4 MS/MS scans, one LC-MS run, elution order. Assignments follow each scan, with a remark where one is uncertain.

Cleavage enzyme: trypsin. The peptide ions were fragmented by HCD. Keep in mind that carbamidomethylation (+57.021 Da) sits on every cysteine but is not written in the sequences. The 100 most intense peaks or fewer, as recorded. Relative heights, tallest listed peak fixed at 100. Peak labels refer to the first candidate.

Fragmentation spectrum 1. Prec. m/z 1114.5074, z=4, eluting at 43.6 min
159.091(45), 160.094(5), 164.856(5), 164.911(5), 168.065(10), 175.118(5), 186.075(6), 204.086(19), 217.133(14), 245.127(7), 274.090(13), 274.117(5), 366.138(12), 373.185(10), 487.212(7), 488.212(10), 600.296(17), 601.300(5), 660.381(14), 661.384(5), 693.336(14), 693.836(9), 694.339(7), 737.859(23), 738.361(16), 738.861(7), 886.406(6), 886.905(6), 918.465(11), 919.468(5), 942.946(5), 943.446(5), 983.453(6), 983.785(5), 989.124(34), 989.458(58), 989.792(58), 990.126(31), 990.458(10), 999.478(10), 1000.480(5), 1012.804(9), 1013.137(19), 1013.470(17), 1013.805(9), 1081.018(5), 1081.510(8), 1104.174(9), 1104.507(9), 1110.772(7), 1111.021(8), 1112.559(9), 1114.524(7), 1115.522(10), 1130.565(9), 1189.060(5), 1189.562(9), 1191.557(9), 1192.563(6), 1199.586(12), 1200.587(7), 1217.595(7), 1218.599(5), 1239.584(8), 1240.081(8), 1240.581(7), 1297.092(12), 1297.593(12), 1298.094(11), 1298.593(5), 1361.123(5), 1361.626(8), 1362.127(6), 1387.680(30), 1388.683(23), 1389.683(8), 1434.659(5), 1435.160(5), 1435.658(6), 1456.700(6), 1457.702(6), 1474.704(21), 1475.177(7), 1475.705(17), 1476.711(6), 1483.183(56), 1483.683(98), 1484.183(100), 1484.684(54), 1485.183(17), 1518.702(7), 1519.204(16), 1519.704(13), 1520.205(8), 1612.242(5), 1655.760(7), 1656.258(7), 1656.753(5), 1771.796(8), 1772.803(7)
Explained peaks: b9 (999.478); b10 (1112.559); b11 (1199.586); b11^2+ (600.296); b14 (1474.704); b14^2+ (737.859); b12-17 (1239.584); b13-18^2+ (693.336); b14-18 (1456.700); HexNAc-2H2O oxonium (168.065); HexNAc-H2O oxonium (186.075); HexNAc oxonium (204.086); NeuAc-H2O oxonium (274.090); HexHexNAc oxonium (366.138); Y1+Fuc^2+ (1387.680); b13-18^2+ isotope (693.836); b13-18^2+ 2nd isotope (694.339); b14^2+ isotope (738.361); b14^2+ 2nd isotope (738.861); b9 isotope (1000.480); b11 isotope (1200.587); b12-17 isotope (1240.581); b14-18 isotope (1457.702); b14 isotope (1475.705); b14 2nd isotope (1476.711)
Peptide candidates:
1. DQNVGRDLTLSGM[Oxidation]AFKNQSLSK with an N-glycan of about 2028 Da, composition not settled, taking the precursor as the M+2 isotope peak (fairly confident, 90%)

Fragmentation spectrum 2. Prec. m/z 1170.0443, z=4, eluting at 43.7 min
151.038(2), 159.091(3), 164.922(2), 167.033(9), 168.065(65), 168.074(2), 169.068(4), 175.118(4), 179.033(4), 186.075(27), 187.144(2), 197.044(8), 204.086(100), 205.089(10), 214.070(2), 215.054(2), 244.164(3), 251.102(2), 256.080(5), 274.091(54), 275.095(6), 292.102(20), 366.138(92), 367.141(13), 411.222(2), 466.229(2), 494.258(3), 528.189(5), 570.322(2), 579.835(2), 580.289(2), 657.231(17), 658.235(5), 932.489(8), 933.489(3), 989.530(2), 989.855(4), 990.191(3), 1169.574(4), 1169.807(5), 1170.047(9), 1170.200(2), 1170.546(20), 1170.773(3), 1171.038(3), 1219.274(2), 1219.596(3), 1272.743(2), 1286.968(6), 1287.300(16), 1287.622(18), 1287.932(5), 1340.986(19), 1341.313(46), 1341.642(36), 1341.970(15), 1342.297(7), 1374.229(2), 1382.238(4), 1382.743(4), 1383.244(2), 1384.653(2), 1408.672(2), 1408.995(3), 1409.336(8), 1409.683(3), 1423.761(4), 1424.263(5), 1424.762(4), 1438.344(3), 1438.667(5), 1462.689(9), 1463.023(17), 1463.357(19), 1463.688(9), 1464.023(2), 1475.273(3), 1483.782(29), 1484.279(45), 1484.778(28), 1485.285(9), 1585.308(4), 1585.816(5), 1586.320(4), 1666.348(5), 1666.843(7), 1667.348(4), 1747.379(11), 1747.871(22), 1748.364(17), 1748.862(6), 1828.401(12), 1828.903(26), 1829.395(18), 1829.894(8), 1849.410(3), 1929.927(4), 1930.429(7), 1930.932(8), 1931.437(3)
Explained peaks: none made
Peptide candidates: no reliable match

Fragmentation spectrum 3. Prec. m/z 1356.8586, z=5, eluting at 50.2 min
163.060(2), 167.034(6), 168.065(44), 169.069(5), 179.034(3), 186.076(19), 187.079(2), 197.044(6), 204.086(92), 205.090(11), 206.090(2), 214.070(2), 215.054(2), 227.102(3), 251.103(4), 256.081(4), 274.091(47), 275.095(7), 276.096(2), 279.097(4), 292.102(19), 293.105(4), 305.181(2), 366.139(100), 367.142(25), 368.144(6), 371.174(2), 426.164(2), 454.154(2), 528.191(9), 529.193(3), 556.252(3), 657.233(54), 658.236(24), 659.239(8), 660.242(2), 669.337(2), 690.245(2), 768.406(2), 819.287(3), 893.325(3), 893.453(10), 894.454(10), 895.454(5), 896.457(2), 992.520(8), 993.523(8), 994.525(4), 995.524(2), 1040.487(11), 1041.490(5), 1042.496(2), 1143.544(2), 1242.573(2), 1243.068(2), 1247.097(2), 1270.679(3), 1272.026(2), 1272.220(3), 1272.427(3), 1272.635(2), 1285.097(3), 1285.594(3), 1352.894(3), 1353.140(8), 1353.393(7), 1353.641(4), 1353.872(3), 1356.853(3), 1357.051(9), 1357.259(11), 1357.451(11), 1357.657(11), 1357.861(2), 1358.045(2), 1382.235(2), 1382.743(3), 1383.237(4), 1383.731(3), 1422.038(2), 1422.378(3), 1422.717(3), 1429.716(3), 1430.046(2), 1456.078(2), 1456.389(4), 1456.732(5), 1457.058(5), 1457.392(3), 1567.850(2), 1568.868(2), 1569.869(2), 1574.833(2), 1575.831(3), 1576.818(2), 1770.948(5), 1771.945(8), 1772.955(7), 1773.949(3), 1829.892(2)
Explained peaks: none made
Peptide candidates: unidentified

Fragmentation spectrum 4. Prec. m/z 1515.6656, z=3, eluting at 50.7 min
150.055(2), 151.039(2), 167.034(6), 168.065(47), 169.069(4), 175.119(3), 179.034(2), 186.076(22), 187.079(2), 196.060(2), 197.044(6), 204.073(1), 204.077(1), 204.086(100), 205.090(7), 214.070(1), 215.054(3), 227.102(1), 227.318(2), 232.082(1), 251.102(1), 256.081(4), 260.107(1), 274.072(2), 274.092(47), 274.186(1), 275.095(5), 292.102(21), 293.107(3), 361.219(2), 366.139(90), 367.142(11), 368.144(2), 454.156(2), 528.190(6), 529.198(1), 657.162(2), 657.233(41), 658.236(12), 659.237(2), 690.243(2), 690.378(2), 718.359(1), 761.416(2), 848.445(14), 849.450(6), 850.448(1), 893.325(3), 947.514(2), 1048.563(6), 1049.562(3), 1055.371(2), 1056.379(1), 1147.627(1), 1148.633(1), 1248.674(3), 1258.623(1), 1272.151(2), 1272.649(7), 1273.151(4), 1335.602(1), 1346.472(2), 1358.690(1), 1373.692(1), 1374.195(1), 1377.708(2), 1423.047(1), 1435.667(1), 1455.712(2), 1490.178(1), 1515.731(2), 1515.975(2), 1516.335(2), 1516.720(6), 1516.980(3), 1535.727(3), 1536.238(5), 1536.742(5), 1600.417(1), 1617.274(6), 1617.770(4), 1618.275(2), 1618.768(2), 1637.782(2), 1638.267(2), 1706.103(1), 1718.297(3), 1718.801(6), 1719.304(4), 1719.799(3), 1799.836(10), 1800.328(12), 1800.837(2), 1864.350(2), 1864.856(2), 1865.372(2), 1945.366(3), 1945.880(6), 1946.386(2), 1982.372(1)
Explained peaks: y1 (175.119); b7 (947.514); b8 (1048.563); b9 (1147.627); b12^2+ (761.416); HexNAc-2H2O oxonium (168.065); HexNAc-H2O oxonium (186.076); HexNAc oxonium (204.086); NeuAc-H2O oxonium (274.092); NeuAc oxonium (292.102); HexHexNAc oxonium (366.139); Hex2HexNAc oxonium (528.190); HexHexNAcNeuAc oxonium (657.233); Y0^2+ (1272.151); Y1^2+ (1373.692); Y5^2+ (1718.297); HexNAc-2H2O oxonium isotope (169.069); HexNAc-H2O oxonium isotope (187.079); HexNAc oxonium isotope (205.090); NeuAc-H2O oxonium isotope (275.095); NeuAc oxonium isotope (293.107); HexHexNAc oxonium isotope (367.142); HexHexNAc oxonium 2nd isotope (368.144); Hex2HexNAc oxonium isotope (529.198); HexHexNAcNeuAc oxonium isotope (658.236); HexHexNAcNeuAc oxonium 2nd isotope (659.237); b8 isotope (1049.562); b9 isotope (1148.633); Y1^2+ isotope (1374.195); Y5^2+ isotope (1718.801); Y5^2+ 2nd isotope (1719.304); Y5^2+ 3rd isotope (1719.799)
Peptide candidates:
1. KLQHFHRTVLNFSSATDLLCR with an N-glycan of about 2002 Da, composition not settled (fairly confident, 90%)